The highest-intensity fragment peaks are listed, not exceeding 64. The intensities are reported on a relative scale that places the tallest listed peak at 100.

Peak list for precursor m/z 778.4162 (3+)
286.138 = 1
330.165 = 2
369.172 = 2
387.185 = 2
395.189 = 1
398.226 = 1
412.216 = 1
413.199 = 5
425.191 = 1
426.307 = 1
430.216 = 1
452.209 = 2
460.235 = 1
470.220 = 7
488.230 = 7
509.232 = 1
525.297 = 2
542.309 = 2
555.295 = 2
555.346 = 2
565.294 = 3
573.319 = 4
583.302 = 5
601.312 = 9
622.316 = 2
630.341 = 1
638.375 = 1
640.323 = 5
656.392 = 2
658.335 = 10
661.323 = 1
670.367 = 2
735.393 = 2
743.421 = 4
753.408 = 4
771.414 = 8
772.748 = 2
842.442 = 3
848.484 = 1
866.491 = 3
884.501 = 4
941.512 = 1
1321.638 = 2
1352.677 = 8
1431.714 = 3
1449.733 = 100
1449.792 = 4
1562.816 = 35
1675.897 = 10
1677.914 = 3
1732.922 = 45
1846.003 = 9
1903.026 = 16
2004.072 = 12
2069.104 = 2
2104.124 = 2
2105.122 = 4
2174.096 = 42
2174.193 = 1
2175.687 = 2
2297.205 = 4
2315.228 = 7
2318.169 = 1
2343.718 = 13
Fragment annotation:
m/z 842.44: y7
m/z 941.51: y8
m/z 1352.68: y13
m/z 1449.73: y14
m/z 1675.90: y16
m/z 1732.92: y17
m/z 1846.00: y18
m/z 1903.03: y19
m/z 2004.07: y20
m/z 2105.12: y21
m/z 330.17: b3
m/z 488.23: b5
m/z 601.31: b6
m/z 658.34: b7
m/z 771.41: b8
m/z 884.50: b9
m/z 1562.82: b17
m/z 1431.71: y14-18
m/z 413.20: b4-18
m/z 470.22: b5-18
m/z 583.30: b6-18
m/z 640.32: b7-18
m/z 753.41: b8-18
m/z 866.49: b9-18
m/z 460.24: a5
m/z 573.32: a6
m/z 630.34: a7
m/z 743.42: a8
m/z 509.23: int PPGGEA
Best candidate: DLTTGLGILPPGGEAVATETHRK, secure
Bond coverage: 12 of 22
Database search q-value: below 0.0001
Source protein: Oviduct-specific glycoprotein (OVGP1, Q28042)
Residues: 413-435
Order taken from the database: D1-L2, P11-A15, T18-K23

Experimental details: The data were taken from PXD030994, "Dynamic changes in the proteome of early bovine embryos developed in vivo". Sampled organism(s): Bos taurus. The study follows proteome changes across preimplantation development of bovine embryos produced in vivo in superovulated, inseminated donor cows. Pools of embryos at successive stages (8-12 cell, morula, compact morula, blastocyst in these runs) were compared by label-free spectral counting, with pairwise comparisons between consecutive stages. Recorded for this sample: strain: Holstein (donor dams); material: pooled embryos; setting: developed in vivo; time: 8-12 cell stage. Digestion was done with trypsin. Data acquired on timsTOF Pro.